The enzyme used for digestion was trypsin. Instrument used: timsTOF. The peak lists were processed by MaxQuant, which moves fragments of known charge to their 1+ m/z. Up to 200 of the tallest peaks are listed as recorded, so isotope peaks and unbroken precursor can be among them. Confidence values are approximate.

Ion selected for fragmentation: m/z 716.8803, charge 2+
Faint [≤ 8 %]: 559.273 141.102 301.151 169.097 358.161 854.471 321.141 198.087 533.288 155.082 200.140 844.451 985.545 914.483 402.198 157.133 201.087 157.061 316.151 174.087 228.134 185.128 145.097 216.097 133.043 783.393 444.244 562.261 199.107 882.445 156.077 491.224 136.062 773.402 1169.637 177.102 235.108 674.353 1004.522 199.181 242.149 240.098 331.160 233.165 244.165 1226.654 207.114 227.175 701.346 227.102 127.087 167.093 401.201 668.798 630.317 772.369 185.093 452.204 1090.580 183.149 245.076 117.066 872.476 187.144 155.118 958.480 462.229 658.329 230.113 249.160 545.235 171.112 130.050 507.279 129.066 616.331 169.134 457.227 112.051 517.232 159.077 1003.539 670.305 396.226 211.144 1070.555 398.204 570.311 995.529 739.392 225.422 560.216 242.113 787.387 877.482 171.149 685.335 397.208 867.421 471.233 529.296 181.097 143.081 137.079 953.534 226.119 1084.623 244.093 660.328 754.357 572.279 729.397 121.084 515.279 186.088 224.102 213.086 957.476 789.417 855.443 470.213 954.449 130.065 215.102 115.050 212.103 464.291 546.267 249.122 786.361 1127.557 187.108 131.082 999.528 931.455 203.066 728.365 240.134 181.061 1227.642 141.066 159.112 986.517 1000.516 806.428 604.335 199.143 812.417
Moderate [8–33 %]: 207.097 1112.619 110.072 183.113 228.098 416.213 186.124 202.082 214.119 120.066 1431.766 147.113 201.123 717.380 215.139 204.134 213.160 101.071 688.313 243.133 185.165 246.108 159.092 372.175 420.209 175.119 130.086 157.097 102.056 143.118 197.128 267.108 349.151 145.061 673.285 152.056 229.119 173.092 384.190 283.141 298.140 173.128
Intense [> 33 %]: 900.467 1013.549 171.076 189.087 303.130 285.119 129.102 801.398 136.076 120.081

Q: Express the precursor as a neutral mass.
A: The value is 1431.746 Da, the product of (m/z − 1.00728) and 2.

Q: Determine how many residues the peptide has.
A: Residue count: 14.

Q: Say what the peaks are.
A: y1-H2O+ 102.056; y1+ 120.066; y2-H2O+ 189.087; b2-NH3+ 199.107; int. GGS 202.082; y2+ 207.097; int. VGG 214.119; y3-H2O+ 246.108; int. SDI-H2O 298.140; int. VGGS 301.151; y4-H2O+ 303.130; int. SDI 316.151; y4+ 321.141; b3+ 331.160; int. IDE 358.161; b7++ 401.201; y5-H2O+ 402.198; y5+ 420.209; b4+ 444.244; int. DEIV 457.227; b9++ 507.279; y6-H2O+ 515.279; y6+ 533.288; b5+ 559.273; b6-H2O+ 670.305; b6+ 688.313; a7+ 773.402; b7-H2O+ 783.393; b7+ 801.398; a8+ 872.476; b8-H2O+ 882.445; b8+ 900.467; b9-H2O+ 995.529; b9+ 1013.549; a10+ 1084.623; b10+ 1112.619; b11+ 1169.637; b12+ 1226.654

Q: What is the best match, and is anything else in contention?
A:
  KSDIDEIVLVGGST (very high)

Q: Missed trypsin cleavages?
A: It contains 1, located after K1.